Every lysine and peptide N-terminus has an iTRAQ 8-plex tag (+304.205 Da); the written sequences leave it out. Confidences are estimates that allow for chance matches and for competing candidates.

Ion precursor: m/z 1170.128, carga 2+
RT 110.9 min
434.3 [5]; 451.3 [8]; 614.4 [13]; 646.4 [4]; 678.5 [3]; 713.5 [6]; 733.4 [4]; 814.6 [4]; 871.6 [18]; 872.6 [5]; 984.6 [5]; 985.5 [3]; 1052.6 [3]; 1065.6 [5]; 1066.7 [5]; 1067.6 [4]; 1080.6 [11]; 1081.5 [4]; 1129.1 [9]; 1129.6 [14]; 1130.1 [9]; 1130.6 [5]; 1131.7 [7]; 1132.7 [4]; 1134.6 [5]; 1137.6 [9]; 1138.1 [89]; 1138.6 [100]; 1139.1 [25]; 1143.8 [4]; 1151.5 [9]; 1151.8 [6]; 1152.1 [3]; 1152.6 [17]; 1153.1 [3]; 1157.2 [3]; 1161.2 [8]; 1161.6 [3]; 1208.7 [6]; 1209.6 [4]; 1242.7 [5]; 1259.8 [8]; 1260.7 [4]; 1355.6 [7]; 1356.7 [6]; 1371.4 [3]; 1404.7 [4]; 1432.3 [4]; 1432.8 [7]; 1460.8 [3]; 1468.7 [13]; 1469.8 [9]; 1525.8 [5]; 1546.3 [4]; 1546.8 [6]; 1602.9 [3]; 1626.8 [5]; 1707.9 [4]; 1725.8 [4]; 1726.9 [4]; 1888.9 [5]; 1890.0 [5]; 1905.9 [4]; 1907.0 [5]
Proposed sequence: EAGGNM[Oxidation]SIQFLGTVYK
ID confidence: 99%
Modified residues: oxidation on M6
Chemical formula: C90[13C]14H167N25[15N]2O31S
Monoisotopic mass: 2338.2452 Da
Cleavages seen: 10 of 15
Organism: Homo sapiens
Observed mass: 2338.241 Da
Stretches of unproven order: A2-N5, M6-I8
Fragment ions:
451.3: y1+
614.4: y2+
713.5: y3+
733.4: b5+
814.6: y4+
871.6: y5+
872.6: y5+ isotope
984.6: y6+
985.5: y6+ isotope
1052.6: a8+
1080.6: b8+
1081.5: b8+ isotope
1131.7: y7+
1132.7: y7+ isotope
1161.2: parent-H2O++
1208.7: b9+
1209.6: b9+ isotope
1242.7: y8-NH3+
1259.8: y8+
1260.7: y8+ isotope
1355.6: b10+
1356.7: b10+ isotope
1468.7: b11+
1469.8: b11+ isotope
1525.8: b12+
1626.8: b13+
1707.9: b14-H2O+
1725.8: b14+
1726.9: b14+ isotope
1888.9: b15+
1890.0: b15+ isotope
1905.9: y15+
1907.0: y15+ isotope

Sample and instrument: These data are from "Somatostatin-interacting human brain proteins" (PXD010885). This one is from Homo sapiens. Sample details: material: brain frontal lobe extract; clinical group: non-dementia postmortem; extract: streptavidin affinity capture eluate with biotinylated somatostatin peptide baits; mixed baits: SST28, SST14, SST14Δ7–10 control. Proteolysis was carried out with trypsin. These are CID spectra acquired on Orbitrap Fusion ETD. The fragment scans are low resolution (about ±0.5 m/z).